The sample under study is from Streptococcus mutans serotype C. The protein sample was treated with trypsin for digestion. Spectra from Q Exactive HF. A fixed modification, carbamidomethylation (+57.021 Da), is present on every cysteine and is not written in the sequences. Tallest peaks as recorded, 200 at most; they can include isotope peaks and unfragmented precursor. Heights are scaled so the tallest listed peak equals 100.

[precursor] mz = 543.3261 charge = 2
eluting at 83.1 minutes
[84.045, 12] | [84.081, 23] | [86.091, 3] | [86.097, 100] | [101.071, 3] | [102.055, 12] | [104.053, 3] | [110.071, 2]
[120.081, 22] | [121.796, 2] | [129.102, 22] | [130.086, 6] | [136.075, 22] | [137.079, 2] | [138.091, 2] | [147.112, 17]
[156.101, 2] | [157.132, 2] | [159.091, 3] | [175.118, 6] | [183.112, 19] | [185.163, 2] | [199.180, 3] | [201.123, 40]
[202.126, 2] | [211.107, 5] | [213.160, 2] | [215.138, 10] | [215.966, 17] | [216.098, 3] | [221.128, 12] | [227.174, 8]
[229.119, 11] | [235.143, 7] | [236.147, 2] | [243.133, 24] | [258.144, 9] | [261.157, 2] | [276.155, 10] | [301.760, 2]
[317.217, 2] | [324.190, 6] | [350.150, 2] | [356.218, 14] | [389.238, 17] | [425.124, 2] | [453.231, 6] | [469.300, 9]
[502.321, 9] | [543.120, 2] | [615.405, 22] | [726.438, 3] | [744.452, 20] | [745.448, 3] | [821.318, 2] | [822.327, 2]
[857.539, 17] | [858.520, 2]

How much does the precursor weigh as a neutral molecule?
With 1.00728 as the proton mass, (m/z − 1.00728) × 2 = 1084.638 Da.

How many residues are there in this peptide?
9 amino acid residues.

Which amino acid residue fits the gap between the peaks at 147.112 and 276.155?
The match is glutamate (E): gap 129.043, residue mass 129.043.

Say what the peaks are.
147.112: y(1)+, 276.155: y(2)+, 389.238: y(3)+, 502.321: y(4)+, 615.405: y(5)+, 744.452: y(6)+, 857.539: y(7)+, 229.119: b(2)+, 129.102: y(1)-H2O+, 130.086: y(1)-NH3+, 258.144: y(2)-H2O+, 726.438: y(6)-H2O+, 211.107: b(2)-H2O+, 324.190: b(3)-H2O+, 453.231: b(4)-H2O+, 102.055: a(1)+, 201.123: a(2)+, 185.163: int. VL-CO, 199.180: int. LI-CO, 213.160: int. VL, 215.138: int. LE-CO, 227.174: int. LI, 243.133: int. LE, 356.218: int. LEL, 469.300: int. LELI, 84.045: E-H2O immonium, 84.081: K-NH3 immonium, 86.097: L/I immonium, 202.126: a(2)+ M+1

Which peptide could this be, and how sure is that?
EVLELILEK (99%)

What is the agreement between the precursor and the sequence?
From the calculated m/z, 543.3263, an error of -0.3 ppm follows.